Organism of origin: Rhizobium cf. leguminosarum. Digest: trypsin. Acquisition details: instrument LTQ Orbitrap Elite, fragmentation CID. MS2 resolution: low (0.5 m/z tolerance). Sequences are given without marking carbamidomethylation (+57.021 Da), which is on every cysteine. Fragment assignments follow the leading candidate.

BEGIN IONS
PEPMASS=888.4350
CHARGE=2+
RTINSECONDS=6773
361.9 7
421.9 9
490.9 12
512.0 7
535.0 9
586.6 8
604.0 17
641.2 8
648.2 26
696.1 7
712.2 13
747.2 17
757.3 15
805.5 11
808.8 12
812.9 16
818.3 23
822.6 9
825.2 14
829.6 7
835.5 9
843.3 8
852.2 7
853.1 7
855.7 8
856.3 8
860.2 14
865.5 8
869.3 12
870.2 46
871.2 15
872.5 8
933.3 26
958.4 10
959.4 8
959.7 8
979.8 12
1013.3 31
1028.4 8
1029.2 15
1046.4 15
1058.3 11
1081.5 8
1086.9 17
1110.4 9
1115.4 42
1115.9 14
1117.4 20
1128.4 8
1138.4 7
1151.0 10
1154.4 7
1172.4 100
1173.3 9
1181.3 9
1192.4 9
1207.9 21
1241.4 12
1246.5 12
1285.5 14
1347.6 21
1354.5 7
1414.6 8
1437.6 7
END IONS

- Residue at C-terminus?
  It is leucine or isoleucine (L/I).

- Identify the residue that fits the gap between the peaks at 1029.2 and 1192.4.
  The spacing of 163.2 matches tyrosine (Y), whose residue mass is 163.1.

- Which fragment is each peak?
  747.2: y5, 860.2: y6, 1172.4: y9, 586.6: y9++, 1285.5: y10, 1414.6: y11, 757.3: y12++, 361.9: b3, 490.9: b4, 604.0: b5, 1029.2: b9, 1192.4: b10, 1058.3: y8-NH3, 1154.4: y9-H2O, 1173.3: y9 isotope

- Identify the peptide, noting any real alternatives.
  DFVELPSQLYEHWL, firm

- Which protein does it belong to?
  Peptidase M3 (A4A59_01905, A0A154IM39, Rhizobium leguminosarum), residues 504 to 517; it is shared, with other genes numbering 21.